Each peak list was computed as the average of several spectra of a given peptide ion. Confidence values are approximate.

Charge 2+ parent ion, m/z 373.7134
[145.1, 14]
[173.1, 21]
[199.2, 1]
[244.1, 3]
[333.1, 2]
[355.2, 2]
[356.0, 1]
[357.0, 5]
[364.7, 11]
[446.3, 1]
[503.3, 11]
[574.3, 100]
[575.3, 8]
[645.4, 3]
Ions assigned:
- y2 +WK, 333.1
- y3 +I, 446.3
- y4 +G, 503.3
- y5 +A, 574.3
- y6 +A, 645.4
- b2 +TA, 173.1
- b3 +A, 244.1
- a2, 145.1
- p-18(2+), 364.7
- y5 13C, 575.3
Hits: {"TAAGIWK": 0.99}
Molecular formula: C35H55N9O9
Monoisotopic mass: 745.4123 Da
Matched intensity: 95%
Bond coverage: 5 of 6
Protein match: Large ribosomal subunit protein eL43B (rpl4302, O94686)
Residues: 50-56
Protein's organism: Schizosaccharomyces pombe

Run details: The sample analysed here came from Schizosaccharomyces pombe. Dissociation method: CID. Fragment m/z values are accurate only to about 0.5.